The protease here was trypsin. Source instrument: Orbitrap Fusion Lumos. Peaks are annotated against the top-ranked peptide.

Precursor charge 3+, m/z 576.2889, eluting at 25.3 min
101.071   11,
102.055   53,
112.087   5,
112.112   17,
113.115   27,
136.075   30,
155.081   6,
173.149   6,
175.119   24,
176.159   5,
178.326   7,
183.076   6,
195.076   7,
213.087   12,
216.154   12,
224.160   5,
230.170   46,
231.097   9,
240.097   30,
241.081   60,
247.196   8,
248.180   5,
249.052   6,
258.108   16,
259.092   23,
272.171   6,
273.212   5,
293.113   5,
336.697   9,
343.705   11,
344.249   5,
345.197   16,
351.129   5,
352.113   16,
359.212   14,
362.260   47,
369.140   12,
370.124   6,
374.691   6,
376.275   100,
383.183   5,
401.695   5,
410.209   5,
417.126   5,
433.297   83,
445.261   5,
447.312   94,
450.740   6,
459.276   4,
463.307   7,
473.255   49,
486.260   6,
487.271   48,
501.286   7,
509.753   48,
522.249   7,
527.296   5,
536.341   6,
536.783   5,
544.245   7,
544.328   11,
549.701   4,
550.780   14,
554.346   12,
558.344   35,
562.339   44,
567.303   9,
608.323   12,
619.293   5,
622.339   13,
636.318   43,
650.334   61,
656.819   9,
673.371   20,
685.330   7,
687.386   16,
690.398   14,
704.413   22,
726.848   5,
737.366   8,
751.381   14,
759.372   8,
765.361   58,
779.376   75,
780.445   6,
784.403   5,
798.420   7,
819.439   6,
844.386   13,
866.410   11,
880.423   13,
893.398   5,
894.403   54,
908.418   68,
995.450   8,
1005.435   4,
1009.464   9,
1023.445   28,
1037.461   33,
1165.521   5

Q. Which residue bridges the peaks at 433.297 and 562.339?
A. That is a gap of 129.042, so it matches glutamate (E) (residue mass 129.043).

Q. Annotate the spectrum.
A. y1+ = 376.275; y2+ = 433.297; y3+ = 562.339; y4+ = 690.398; y5+ = 819.439; b1+ = 359.212; b2+ = 487.271; b3+ = 650.334; b4+ = 779.376; b5+ = 908.418; b6+ = 1037.461; b7+ = 1165.521; y3-H2O+ = 544.328; y4-NH3+ = 673.371; y4-H2O++ = 336.697; a2+ = 459.276; a3+ = 622.339; a4+ = 751.381; a5+ = 880.423; a6+ = 1009.464; Imm-Q = 101.071; Imm-E = 102.055; Imm-Y = 136.075; intact tag = 230.170

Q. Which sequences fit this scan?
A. [TMT6plex]-EQYEEEQEGK[TMT6plex]
Certainty: 99%

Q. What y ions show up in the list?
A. y1, y2, y3, y4 and y5.

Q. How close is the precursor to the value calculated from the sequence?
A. Calculated m/z: 576.2894; error: -0.8 ppm.

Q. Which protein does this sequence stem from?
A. Myosin-3 (Myh3, P13541), residues 1346 to 1355; number of other genes with the same peptide: 2.